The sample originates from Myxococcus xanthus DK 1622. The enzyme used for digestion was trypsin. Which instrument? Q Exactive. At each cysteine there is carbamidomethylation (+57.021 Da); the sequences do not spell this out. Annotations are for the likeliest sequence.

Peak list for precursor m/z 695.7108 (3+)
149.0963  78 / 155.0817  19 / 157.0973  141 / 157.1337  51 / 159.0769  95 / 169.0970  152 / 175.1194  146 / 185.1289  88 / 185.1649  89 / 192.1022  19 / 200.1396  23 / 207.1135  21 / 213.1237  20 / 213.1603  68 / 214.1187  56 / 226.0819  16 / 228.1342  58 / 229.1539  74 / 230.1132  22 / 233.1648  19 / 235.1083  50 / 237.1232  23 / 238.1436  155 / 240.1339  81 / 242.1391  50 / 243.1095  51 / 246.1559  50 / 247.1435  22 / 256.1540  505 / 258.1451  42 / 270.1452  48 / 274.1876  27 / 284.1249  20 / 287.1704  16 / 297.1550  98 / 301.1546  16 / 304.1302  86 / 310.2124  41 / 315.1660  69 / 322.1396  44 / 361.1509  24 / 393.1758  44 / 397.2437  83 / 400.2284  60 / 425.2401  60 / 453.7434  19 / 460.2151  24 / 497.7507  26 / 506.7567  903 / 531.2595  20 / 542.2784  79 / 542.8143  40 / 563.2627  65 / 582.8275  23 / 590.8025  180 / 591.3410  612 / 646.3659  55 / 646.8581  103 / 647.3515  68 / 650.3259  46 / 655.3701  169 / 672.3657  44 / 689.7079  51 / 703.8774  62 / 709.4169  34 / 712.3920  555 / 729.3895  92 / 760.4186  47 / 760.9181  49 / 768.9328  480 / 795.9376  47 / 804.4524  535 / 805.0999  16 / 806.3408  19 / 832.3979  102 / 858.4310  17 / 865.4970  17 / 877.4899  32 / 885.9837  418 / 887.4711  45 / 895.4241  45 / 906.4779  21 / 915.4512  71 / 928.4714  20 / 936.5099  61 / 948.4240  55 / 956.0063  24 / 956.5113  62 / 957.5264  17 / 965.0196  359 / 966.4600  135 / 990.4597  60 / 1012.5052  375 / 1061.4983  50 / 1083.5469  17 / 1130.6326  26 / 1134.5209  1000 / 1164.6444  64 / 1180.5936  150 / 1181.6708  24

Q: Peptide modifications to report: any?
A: Nope.

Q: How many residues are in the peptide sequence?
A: 20 residues.

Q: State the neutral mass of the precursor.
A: 2084.111 Da, found by subtracting 1.00728 from the m/z and multiplying the difference by 3.

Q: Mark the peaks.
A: 175.1194 = y1 +R, 400.2284 = y3 +PQ, 542.8143 = y10²⁺, 1181.6708 = y11 +P, 591.3410 = y11²⁺, 655.3701 = y12²⁺ +Q, 712.3920 = y13²⁺ +N, 768.9328 = y14²⁺ +L, 804.4524 = y15²⁺ +A, 885.9837 = y16²⁺ +Y, 936.5099 = y17²⁺ +T, 965.0196 = y18²⁺ +G, 157.0973 = b2 +GV, 214.1187 = b3 +G, 315.1660 = b4 +T, 956.0063 = b19²⁺, 709.4169 = y6-NH3, 865.4970 = y8-NH3, 1164.6444 = y11-NH3, 582.8275 = y11-NH3²⁺, 646.3659 = y12-H2O²⁺, 646.8581 = y12-NH3²⁺, 703.8774 = y13-NH3²⁺, 760.4186 = y14-NH3²⁺, 795.9376 = y15-NH3²⁺, 956.5113 = y18-NH3²⁺, 297.1550 = b4-H2O, 460.2151 = b5-H2O, 531.2595 = b6-H2O, 287.1704 = a4, 689.7079 = parent-H2O³⁺, 157.1337 = int(AL-CO), 159.0769 = int(GT), 185.1289 = int(AL), 200.1396 = int(LN-CO), 207.1135 = int(YA-CO), 228.1342 = int(LN), 235.1083 = int(YA), 240.1339 = int(VGT-H2O), 243.1095 = int(NQ), 258.1451 = int(VGT), 304.1302 = int(GTY-H2O), 322.1396 = int(GTY), 393.1758 = int(GTYA), 760.9181 = y14-NH3²⁺ isotope

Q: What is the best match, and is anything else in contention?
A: GVGTYALNQPTTGVGIRPQR (prob. 99%)

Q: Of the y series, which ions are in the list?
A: y1, y3, y10, y11, y12, y13, y14, y15, y16, y17 and y18.